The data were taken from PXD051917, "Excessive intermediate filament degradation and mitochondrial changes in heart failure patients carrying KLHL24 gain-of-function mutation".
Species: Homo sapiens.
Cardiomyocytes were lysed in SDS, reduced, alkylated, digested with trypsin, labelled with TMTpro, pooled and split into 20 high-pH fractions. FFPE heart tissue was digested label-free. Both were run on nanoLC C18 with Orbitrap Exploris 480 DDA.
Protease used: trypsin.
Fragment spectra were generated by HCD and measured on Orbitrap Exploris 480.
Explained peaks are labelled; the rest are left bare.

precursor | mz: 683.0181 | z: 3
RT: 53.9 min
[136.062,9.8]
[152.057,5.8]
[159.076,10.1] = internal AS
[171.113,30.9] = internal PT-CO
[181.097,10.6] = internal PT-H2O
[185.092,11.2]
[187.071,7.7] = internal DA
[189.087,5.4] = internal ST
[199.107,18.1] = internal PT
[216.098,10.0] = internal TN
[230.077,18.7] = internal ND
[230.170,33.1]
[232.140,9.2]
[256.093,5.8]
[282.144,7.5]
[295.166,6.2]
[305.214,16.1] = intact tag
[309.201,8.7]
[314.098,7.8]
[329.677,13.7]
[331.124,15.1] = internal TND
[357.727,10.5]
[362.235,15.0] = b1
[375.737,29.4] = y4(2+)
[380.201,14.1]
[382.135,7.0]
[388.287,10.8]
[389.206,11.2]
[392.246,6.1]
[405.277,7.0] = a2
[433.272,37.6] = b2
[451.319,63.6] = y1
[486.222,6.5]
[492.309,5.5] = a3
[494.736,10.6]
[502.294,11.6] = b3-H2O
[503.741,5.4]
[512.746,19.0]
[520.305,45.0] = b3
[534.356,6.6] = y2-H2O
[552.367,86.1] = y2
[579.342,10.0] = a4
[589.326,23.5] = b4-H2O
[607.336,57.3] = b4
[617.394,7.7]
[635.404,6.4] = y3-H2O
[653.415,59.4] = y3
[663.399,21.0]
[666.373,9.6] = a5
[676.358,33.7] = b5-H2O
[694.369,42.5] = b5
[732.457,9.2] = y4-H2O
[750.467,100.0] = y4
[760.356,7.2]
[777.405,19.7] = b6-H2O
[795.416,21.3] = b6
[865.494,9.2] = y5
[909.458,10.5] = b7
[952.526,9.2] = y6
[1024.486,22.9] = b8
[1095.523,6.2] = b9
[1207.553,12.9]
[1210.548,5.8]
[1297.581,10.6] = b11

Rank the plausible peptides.
1. [TMTpro]-GASSSTNDASDPTTK[TMTpro] - high, 99%

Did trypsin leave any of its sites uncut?
It has none.

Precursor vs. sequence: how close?
With a calculated m/z of 683.0194, the error comes to -1.8 ppm.

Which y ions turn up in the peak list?
y1, y2, y3, y4, y5 and y6.

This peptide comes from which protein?
Carboxypeptidase D (CPD, O75976), residues 886 to 900.